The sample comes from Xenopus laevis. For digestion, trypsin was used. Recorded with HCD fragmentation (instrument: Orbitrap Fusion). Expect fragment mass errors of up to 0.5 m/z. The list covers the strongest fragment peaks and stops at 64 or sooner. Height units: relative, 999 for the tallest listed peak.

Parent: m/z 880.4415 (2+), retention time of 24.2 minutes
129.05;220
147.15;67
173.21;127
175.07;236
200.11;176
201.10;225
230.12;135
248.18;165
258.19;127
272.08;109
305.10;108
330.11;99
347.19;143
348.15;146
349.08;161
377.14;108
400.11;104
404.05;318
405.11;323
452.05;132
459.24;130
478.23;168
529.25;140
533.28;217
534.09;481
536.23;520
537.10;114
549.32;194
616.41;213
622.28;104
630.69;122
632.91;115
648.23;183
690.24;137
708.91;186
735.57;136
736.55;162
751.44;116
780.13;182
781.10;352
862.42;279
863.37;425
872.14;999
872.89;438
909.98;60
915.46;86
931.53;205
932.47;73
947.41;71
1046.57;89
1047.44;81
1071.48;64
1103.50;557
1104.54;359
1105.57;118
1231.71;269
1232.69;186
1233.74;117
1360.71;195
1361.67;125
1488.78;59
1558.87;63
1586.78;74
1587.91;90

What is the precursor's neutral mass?
The calculation (m/z − 1.00728) × 2 returns 1758.868 Da.

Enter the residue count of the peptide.
Number of residues: 17.

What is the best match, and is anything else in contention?
AEAQEKGDLGLVAESSR (firm, 99%)

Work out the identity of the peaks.
173.21	a(2)
175.07	y(1)
201.10	b(2)
272.08	b(3)
349.08	y(3)
400.11	b(4)
478.23	y(4)
529.25	b(5)
549.32	y(5)
616.41	y(12)^2
648.23	y(6)
931.53	y(9)
932.47	y(9) M+1
1046.57	y(10)
1103.50	y(11)
1104.54	y(11) M+1
1231.71	y(12)
1232.69	y(12) M+1
1360.71	y(13)
1361.67	y(13) M+1
1488.78	y(14)

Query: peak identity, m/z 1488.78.
The signal at m/z 1488.78 corresponds to y(14), namely the last 14 residues (QEKGDLGLVAESSR), charge 1+.

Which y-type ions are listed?
y1, y3, y4, y5, y6, y9, y10, y11, y12, y13 and y14.

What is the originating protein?
DNA ligase 1 (lig1, P51892), residues 524 to 540; number of other genes with the same peptide: 1.